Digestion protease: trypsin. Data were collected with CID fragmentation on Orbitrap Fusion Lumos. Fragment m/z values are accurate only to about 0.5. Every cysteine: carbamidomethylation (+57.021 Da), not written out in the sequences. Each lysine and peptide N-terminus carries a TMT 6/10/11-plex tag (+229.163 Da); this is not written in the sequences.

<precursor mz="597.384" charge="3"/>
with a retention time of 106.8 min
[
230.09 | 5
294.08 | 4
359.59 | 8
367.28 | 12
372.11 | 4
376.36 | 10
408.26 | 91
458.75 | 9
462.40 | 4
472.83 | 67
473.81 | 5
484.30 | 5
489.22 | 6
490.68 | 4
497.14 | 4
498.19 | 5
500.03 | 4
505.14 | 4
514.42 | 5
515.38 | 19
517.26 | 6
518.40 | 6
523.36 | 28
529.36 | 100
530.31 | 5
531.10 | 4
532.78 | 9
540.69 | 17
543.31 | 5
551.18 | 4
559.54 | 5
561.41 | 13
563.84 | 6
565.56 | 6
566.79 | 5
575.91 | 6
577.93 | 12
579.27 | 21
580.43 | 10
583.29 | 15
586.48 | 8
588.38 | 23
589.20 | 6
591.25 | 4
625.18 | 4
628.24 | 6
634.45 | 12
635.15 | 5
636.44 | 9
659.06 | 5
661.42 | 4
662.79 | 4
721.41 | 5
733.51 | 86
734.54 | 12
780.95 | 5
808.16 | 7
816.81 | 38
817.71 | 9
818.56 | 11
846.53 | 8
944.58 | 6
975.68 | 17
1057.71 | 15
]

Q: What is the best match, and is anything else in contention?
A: KLDELPIFK (near certain)

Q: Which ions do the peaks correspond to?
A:
- 376.36: y1 +K
- 523.36: y2 +F
- 636.44: y3 +I
- 733.51: y4 +P
- 367.28: y4(2+)
- 846.53: y5 +L
- 975.68: y6 +E
- 408.26: b3(2+) +KLD
- 944.58: b4 +E
- 472.83: b4(2+)
- 1057.71: b5 +L
- 529.36: b5(2+)
- 577.93: b6(2+) +P
- 634.45: b7(2+) +I
- 559.54: a1
- 734.54: y4 isotope

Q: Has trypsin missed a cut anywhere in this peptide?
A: missed=1; after K1.

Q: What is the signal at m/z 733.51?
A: The ion y4 accounts for m/z 733.51: the last 4 residues (PIFK), charge 1+.

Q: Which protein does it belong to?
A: Histone-lysine N-methyltransferase SETD2 (SETD2, Q9BYW2), residues 629 to 637.

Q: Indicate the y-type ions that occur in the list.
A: y1, y2, y3, y4, y5 and y6.